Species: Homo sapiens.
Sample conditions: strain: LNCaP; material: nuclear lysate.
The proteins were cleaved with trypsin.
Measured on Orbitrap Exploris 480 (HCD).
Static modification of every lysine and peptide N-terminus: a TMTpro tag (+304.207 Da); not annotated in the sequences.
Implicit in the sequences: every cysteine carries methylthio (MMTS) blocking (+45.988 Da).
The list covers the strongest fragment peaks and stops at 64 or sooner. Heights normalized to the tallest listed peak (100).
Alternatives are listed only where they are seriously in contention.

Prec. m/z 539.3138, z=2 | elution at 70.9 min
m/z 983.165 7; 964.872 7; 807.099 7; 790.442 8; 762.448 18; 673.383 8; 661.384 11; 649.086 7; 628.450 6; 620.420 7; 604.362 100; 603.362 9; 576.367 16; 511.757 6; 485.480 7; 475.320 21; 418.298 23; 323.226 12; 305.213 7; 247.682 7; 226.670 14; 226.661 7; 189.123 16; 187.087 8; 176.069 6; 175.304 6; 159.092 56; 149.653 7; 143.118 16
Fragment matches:
189.123 → y2+ +GL
418.298 → b1+ +L
475.320 → b2+ +G
604.362 → b3+ +E
790.442 → b4+ +W
576.367 → a3+
762.448 → a4+
159.092 → Imm-W
305.213 → cleaved tag
Ranked matches:
* LGEWVGL [strong, 95%]
Chemical formula: C45[13C]7H81N9[15N]2O13
Calculated mass: 1076.6191 Da
Precursor mass error: -5.6 ppm
Explained intensity: 62%
Bonds covered: 5 of 6
Source protein: Small ribosomal subunit protein eS12 (RPS12, P25398)
Protein positions: 85-91
Taxon: Homo sapiens
Observed mass: 1076.613 Da
Specificity: one end was not made by the enzyme
Stretches of unproven order: G6-L7